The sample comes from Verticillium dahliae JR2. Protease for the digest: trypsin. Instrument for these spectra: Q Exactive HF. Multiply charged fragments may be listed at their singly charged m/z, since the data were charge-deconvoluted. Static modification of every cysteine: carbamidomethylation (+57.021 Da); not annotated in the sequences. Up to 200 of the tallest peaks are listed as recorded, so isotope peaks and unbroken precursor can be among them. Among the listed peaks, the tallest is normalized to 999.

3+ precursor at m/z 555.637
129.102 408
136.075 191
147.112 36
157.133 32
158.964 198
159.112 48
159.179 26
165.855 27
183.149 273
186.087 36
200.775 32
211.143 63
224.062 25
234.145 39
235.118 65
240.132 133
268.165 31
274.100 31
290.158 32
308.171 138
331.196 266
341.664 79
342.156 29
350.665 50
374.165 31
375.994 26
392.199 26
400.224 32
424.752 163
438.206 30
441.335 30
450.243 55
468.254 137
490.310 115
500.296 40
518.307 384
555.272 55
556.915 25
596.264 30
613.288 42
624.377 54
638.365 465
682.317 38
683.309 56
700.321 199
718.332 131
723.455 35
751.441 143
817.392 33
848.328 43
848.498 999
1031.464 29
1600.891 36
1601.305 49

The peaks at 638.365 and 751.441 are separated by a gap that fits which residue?
The step is 113.076; leucine or isoleucine (L/I) has residue mass 113.084 and matches it.

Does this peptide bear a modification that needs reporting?
Negative.

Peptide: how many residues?
16 residues.

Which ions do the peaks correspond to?
y1 147.11; y2 234.15; y3 331.20; y4 468.25; y6 638.37; y7 751.44; y8 848.50; y8 2+ 424.75; b7 718.33; b8 817.39; y1-H2O 129.10; y4-H2O 450.24; b2-H2O 240.13; b6-H2O 613.29; b7-H2O 700.32; b7-H2O 2+ 350.67; internal PI-CO 183.15; internal GQ 186.09; internal PI 211.14; internal HP 235.12; internal PIG 268.17; internal GIH 308.17; internal TSGQ 374.17; internal PIGIH 518.31

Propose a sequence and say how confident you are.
{"EKTSGQSVPIGIHPSK": 0.99}

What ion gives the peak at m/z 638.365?
What appears at m/z 638.365 is y6, namely the last 6 residues (GIHPSK), charge 1+.

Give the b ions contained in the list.
b7 and b8.

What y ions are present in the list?
y1, y2, y3, y4, y6, y7 and y8.